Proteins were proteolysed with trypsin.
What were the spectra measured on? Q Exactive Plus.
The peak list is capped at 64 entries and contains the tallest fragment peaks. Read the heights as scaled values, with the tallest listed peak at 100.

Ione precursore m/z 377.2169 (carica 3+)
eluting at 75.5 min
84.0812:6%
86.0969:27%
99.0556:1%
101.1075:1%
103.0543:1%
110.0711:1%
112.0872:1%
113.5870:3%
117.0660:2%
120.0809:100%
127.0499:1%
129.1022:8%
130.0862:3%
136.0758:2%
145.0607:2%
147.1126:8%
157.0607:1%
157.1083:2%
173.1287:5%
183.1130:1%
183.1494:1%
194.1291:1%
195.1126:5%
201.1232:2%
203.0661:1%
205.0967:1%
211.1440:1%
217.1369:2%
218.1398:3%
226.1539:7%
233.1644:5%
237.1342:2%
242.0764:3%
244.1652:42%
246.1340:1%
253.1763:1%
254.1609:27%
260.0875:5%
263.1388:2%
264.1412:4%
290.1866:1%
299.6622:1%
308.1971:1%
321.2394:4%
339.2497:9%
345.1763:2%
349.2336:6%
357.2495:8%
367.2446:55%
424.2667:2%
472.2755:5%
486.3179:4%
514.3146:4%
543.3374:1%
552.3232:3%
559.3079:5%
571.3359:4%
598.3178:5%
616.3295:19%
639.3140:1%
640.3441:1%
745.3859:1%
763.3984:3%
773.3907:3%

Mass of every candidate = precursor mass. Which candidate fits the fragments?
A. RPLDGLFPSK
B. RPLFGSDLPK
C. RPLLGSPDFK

Choice B, RPLFGSDLPK.

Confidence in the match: 99%
Peaks accounted for:
* 84.0812 = imm K-NH3
* 86.0969 = imm L/I
* 101.1075 = imm K
* 112.0872 = imm R-NH3
* 117.0660 = internal GS-CO
* 120.0809 = imm F
* 127.0499 = internal GS-H2O
* 129.1022 = y(1)-H2O
* 130.0862 = y(1)-NH3
* 145.0607 = internal GS
* 147.1126 = y(1)
* 183.1494 = internal PL-CO
* 203.0661 = internal SD
* 205.0967 = internal FG
* 211.1440 = internal PL
* 226.1539 = y(2)-H2O
* 237.1342 = b(2)-NH3
* 242.0764 = internal GSD-H2O
* 244.1652 = y(2)
* 254.1609 = b(2)
* 260.0875 = internal GSD
* 299.6622 = y(6)-H2O^2
* 339.2497 = a(3)
* 349.2336 = b(3)-H2O
* 357.2495 = y(3)
* 367.2446 = b(3)
* 472.2755 = y(4)
* 486.3179 = a(4)
* 514.3146 = b(4)
* 543.3374 = a(5)
* 559.3079 = y(5)
* 571.3359 = b(5)
* 598.3178 = y(6)-H2O
* 616.3295 = y(6)
* 745.3859 = y(7)-H2O
* 763.3984 = y(7)
* 773.3907 = b(7)